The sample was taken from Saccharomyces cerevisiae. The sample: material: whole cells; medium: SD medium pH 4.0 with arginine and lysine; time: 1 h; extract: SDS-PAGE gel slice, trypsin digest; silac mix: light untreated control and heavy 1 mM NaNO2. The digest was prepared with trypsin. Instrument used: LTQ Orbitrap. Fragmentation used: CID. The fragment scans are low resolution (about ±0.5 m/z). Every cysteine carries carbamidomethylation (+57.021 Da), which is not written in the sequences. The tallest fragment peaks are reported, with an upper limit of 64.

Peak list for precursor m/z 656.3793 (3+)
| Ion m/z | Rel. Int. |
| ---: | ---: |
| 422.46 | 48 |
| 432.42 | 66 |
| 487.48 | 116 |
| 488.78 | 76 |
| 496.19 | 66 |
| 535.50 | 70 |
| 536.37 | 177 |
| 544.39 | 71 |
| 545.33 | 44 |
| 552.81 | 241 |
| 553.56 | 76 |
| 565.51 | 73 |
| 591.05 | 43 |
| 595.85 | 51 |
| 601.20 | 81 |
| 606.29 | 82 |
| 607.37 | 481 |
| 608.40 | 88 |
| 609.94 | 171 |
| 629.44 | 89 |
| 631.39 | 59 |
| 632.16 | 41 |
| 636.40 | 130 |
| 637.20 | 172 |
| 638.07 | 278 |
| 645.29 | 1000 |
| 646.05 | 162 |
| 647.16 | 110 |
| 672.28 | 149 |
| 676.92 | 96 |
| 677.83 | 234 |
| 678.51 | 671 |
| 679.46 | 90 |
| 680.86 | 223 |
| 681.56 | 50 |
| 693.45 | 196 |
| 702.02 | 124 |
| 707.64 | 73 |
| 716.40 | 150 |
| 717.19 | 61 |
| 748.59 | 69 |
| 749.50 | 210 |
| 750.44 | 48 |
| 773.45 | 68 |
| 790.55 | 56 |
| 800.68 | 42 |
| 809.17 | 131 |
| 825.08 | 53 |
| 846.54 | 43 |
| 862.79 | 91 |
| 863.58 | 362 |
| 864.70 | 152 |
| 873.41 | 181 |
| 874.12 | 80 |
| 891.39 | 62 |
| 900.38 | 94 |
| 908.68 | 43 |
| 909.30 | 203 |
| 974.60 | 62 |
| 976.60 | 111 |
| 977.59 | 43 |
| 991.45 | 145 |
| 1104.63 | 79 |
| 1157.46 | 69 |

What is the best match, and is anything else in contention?
SVK(+4)FVQGLLQNAAANAEAK(+4) (0.99)

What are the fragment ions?
422.46 is y4; 487.48 is y10-H2O++; 488.78 is b9++; 536.37 is y5; 552.81 is y11++ or b10++; 565.51 is b5; 607.37 is y6; 608.40 is y6 isotope; 636.40 is b12-H2O++; 638.07 is y13++; 645.29 is b12++; 678.51 is y7; 679.46 is y7 isotope; 680.86 is b13++; 693.45 is b6; 702.02 is y14++; 716.40 is b14++; 749.50 is y8; 773.45 is b15++; 809.17 is b16++; 825.08 is y16++; 863.58 is b8 or y9; 873.41 is b17++; 909.30 is b18++; 976.60 is b9; 977.59 is b9 isotope; 991.45 is y10